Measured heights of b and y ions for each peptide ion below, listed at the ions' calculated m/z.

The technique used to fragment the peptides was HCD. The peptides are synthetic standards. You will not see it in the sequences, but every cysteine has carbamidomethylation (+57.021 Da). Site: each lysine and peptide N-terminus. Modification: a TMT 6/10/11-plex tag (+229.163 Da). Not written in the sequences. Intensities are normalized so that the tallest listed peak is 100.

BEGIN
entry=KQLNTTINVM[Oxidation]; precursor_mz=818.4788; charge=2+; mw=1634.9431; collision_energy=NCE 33
No.          Product m/z  RA %         label
---------------------------------------------------
1            166.053      20           y1
2            265.122      16           y2
3            379.165      5            y3
4            492.249      1            y4
5            522.334      16           b5(2+)
6            572.858      62           b6(2+)
7            587.428      6            b1
8            629.400      39           b7(2+)
9            686.422      100          b8(2+)
10           715.487      4            b2
11           735.956      24           b9(2+)
12           828.571      3            b3
13           942.614      5            b4
14           1043.661     3            b5
15           1144.709     8            b6
16           1257.793     4            b7
17           1371.836     4            b8
END

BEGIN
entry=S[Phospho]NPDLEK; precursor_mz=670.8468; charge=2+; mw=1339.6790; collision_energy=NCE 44
No.          Product m/z  RA %         label
---------------------------------------------------
1            376.276      100          y1
2            397.169      18           b1
3            415.745      4            y5(2+)
4            505.318      39           y2
5            511.211      4            b2
6            618.402      78           y3
7            733.429      13           y4
8            830.482      43           y5
9            944.525      6            y6
END

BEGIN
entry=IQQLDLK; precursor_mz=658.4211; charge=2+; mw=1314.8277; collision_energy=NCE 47
No.          Product m/z  RA %         label
---------------------------------------------------
1            343.254      100          b1
2            376.276      68           y1
3            471.313      73           b2
4            489.360      95           y2
5            599.371      44           b3
6            604.387      26           y3
7            712.456      9            b4
8            717.471      13           y4
9            827.482      40           b5
10           845.529      5            y5
11           940.567      4            b6
12           973.588      5            y6
END

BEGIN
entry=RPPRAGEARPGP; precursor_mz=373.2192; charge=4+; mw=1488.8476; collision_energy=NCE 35
No.          Product m/z  RA %         label
---------------------------------------------------
1            116.071      100          y1
2            173.092      60           y2
3            193.639      50           b1(2+)
4            242.166      8            b2(2+)
5            246.164      15           b4(3+)
6            270.145      54           y3
7            288.850      2            b6(3+)
8            290.692      2            b3(2+)
9            331.865      33           b7(3+)
10           355.544      19           b8(3+)
11           368.868      4            y11(3+)
12           386.271      12           b1
13           407.577      6            b9(3+)
14           426.246      25           y4
15           432.772      4            b6(2+)
16           439.928      6            b10(3+)
17           455.746      10           y9(2+)
18           497.283      73           y5
19           504.273      44           y10(2+)
20           532.812      50           b8(2+)
21           552.799      75           y11(2+)
22           626.326      8            y6
23           683.347      15           y7
24           754.384      15           y8
END

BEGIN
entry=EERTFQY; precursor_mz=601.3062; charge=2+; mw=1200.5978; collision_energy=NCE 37
No.          Product m/z  RA %         label
---------------------------------------------------
1            182.081      51           y1
2            310.140      16           y2
3            359.213      86           b1
4            373.206      19           b4(2+)
5            446.740      37           b5(2+)
6            488.255      58           b2
7            510.769      65           b6(2+)
8            644.357      5            b3
9            714.357      37           y5
10           745.404      5            b4
11           843.400      100          y6
12           892.473      19           b5
END

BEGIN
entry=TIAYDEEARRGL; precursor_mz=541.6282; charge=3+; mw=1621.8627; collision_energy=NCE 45
No.          Product m/z  RA %         label
---------------------------------------------------
1            132.102      5            y1
2            189.123      4            y2
3            251.166      2            y4(2+)
4            286.685      29           y5(2+)
5            331.218      71           b1
6            345.224      18           y3
7            351.206      12           y6(2+)
8            415.728      31           y7(2+)
9            444.302      86           b2
10           473.241      2            y8(2+)
11           501.326      1            y4
12           515.339      100          b3
13           554.773      2            y9(2+)
14           590.291      10           y10(2+)
15           646.833      3            y11(2+)
16           793.429      26           b5
17           830.448      3            y7
18           922.472      3            b6
19           945.475      1            y8
20           1051.515     1            b7
21           1179.575     1            y10
END

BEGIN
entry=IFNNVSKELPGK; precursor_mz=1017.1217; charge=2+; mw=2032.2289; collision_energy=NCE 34
No.          Product m/z  RA %         label
---------------------------------------------------
1            343.254      30           b1
2            376.276      22           y1
3            433.297      3            y2
4            490.323      9            b2
5            530.350      100          y3
6            565.371      2            y6(2+)
7            604.366      10           b3
8            608.887      8            y7(2+)
9            631.387      3            b7(2+)
10           643.434      25           y4
11           695.908      20           b8(2+)
12           715.443      5            y9(2+)
13           718.409      17           b4
14           752.450      23           b9(2+)
15           772.477      17           y5
16           800.977      4            b10(2+)
17           817.477      12           b5
18           829.488      4            b11(2+)
19           845.998      17           y11(2+)
20           904.509      5            b6
21           1129.734     4            y6
22           1216.767     13           y7
23           1261.767     5            b7
24           1315.835     4            y8
25           1390.809     16           b8
26           1429.878     2            y9
27           1503.894     18           b9
28           1543.921     3            y10
29           1690.989     4            y11
END

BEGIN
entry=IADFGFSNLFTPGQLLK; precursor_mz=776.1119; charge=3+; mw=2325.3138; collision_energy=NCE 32
No.          Product m/z  RA %         label
---------------------------------------------------
1            343.254      2            b1
2            376.276      37           y1
3            414.291      3            b2
4            442.792      45           y6(2+)
5            489.360      38           y2
6            493.316      16           y7(2+)
7            529.318      11           b3
8            602.444      23           y3
9            676.387      8            b4
10           730.502      5            y4
11           733.408      33           b5
12           787.524      16           y5
13           880.477      20           b6
14           884.577      100          y6
15           967.509      11           b7
16           985.624      24           y7
17           1081.552     38           b8
18           1132.693     11           y8
19           1194.636     23           b9
20           1341.704     12           b10
21           1442.752     13           b11
END

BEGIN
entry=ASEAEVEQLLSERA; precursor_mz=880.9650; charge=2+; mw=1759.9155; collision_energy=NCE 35
No.          Product m/z  RA %         label
---------------------------------------------------
1            246.156      61           y2
2            301.207      100          b1
3            375.199      13           y3
4            388.239      48           b2
5            462.231      22           y4
6            517.282      74           b3
7            575.315      17           y5
8            588.319      39           b4
9            688.399      13           y6
10           717.362      100          b5
11           816.430      91           b6
12           945.473      65           b7
13           1044.568     22           y9
14           1073.531     35           b8
15           1173.611     13           y10
16           1186.615     13           b9
17           1244.648     17           y11
18           1373.691     9            y12
19           1460.723     9            y13
END